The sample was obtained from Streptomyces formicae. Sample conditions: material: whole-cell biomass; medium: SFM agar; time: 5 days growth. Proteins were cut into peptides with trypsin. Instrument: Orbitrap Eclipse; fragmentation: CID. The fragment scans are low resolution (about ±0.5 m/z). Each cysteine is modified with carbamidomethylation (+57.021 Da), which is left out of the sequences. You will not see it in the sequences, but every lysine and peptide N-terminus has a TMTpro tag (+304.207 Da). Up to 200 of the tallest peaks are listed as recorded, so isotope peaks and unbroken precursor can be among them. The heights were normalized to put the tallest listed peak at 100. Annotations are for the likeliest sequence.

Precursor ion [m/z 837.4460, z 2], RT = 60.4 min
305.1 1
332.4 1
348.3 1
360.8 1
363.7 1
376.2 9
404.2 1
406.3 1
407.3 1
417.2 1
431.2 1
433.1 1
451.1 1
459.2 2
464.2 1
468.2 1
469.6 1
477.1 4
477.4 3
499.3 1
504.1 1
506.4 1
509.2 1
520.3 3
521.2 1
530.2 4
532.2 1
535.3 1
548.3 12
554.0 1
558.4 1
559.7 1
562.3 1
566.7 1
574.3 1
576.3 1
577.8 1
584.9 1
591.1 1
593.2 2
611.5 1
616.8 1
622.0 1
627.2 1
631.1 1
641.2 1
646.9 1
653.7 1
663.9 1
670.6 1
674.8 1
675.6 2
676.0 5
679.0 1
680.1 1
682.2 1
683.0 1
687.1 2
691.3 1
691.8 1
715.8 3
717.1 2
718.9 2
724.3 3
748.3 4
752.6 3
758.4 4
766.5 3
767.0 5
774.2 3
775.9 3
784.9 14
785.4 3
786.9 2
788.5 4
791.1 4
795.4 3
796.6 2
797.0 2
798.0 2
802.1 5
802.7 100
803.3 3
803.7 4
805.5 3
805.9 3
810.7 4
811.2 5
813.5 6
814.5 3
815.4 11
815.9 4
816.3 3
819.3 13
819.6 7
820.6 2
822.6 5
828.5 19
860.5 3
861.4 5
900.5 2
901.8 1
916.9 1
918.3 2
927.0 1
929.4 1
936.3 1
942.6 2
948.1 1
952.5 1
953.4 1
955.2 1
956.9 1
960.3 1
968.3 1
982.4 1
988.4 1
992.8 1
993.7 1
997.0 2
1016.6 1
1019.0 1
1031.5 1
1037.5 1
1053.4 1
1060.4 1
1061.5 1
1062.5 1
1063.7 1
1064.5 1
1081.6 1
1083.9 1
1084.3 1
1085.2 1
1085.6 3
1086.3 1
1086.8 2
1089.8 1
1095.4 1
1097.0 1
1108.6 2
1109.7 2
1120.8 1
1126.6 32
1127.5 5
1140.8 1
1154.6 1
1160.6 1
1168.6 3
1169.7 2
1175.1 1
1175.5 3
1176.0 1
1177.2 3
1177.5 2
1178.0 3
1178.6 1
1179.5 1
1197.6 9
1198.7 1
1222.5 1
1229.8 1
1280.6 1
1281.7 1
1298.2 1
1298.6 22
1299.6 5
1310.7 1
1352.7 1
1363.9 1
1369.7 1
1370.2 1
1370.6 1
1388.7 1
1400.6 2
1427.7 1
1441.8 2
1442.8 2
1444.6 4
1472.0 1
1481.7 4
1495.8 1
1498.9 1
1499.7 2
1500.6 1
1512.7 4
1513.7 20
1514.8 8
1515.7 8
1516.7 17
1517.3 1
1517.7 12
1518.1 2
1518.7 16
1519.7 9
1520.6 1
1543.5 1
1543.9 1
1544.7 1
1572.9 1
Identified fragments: 1126.6 [y10] | 1197.6 [y11 +A] | 1298.6 [y12 +T] | 376.2 [b1 +A] | 477.4 [b2 +T] | 548.3 [b3 +A] | 1168.6 [b9] | 1299.6 [b10 +M] | 1499.7 [b12 +TV] | 530.2 [b3-18] | 813.5 [b6-18] | 1481.7 [b12-18] | 520.3 [a3] | 828.5 [p-18^2] | 814.5 [b6-18+i] | 1127.5 [y10+i] | 1169.7 [b9+i] | 1198.7 [y11+i] | 1500.6 [b12+i]
Candidate: ATAPSVSYSMTVR (0.99)
Calculated monoisotopic mass: 1672.8779 Da
Error: -0.3 ppm
Share of listed intensity explained: 22%
Precursor neutral mass: 1672.877 Da
Residues whose order the peaks leave open: P4-S9, T11-V12